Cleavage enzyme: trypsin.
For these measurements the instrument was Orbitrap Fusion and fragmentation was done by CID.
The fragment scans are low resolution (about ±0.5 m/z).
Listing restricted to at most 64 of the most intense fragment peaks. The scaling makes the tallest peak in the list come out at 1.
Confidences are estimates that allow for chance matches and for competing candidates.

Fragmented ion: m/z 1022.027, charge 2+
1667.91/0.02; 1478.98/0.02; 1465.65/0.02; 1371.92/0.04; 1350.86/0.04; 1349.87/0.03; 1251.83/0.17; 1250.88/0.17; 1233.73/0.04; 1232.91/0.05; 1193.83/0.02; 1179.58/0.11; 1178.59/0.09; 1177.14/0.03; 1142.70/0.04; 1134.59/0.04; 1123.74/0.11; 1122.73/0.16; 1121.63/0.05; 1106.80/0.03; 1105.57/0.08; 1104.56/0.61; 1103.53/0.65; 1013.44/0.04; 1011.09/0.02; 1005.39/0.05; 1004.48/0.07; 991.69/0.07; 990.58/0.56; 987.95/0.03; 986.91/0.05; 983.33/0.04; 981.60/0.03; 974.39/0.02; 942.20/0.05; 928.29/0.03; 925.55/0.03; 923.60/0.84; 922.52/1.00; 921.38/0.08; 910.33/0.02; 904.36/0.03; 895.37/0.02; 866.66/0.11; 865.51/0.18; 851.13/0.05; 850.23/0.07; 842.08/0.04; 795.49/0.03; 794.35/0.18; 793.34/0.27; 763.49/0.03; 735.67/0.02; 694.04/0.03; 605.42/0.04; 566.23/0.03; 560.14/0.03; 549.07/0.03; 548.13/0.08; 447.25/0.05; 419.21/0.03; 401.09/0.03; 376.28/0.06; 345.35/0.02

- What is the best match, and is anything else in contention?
  (+42.01)-M(+15.99)QTFQVGATVGPYSAAK(+229.16) (99%)

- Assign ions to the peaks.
  376.28: y1 | 447.25: y2 | 605.42: y4 | 865.51: y6 | 922.52: y7 | 1122.73: y9 | 1250.88: y11 | 1349.87: y12 | 419.21: b3 | 566.23: b4 | 793.34: b6 | 921.38: b8 | 1121.63: b10 | 1178.59: b11 | 1667.91: b16 | 401.09: b3-H2O | 548.13: b4-H2O | 904.36: b8-NH3 | 1103.53: b10-H2O | 549.07: b4-H2O 13C | 794.35: b6 13C | 866.66: y6 13C | 1123.74: y9 13C

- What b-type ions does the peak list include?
  b3, b4, b6, b8, b10, b11 and b16.